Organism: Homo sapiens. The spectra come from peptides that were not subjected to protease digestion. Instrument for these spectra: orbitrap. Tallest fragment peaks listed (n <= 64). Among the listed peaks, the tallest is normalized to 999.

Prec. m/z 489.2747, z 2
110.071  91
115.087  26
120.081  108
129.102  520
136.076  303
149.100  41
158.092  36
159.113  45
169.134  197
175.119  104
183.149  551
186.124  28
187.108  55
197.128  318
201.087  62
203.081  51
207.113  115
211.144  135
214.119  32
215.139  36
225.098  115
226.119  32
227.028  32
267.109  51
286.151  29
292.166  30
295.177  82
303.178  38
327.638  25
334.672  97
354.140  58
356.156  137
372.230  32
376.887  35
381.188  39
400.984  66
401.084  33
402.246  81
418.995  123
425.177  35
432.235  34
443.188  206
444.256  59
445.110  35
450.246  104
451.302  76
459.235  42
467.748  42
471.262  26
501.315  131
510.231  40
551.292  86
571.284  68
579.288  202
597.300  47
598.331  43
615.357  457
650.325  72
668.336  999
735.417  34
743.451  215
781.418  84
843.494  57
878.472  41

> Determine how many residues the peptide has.
The peptide has 9 residues.

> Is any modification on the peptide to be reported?
No, none to report.

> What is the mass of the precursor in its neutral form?
Evaluating 2 × (m/z − 1.00728) gives 976.535 Da.

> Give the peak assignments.
y3+ +HEA 356.156
y4+ +S 443.188
y5+ +K 571.284
y6+ +P 668.336
y6++ 334.672
y7+ +I 781.418
y8+ +P 878.472
b2+ +VP 197.128
y2-H2O+ 201.087
y4-H2O+ 425.177
y6-H2O+ 650.325
a2+ 169.134
int(SHE) 354.140
int(PKSH) 450.246
int(PKSHE) 579.288
Imm-H 110.071

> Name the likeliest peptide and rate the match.
VPIPKSHEA, probability 0.99

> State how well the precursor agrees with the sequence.
Using the theoretical m/z of 489.2744, one obtains an error of +0.7 ppm.

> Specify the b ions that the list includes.
b2.

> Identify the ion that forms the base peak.
m/z 668.336 corresponds to y6+, i.e. the last 6 residues (PKSHEA), charge 1+.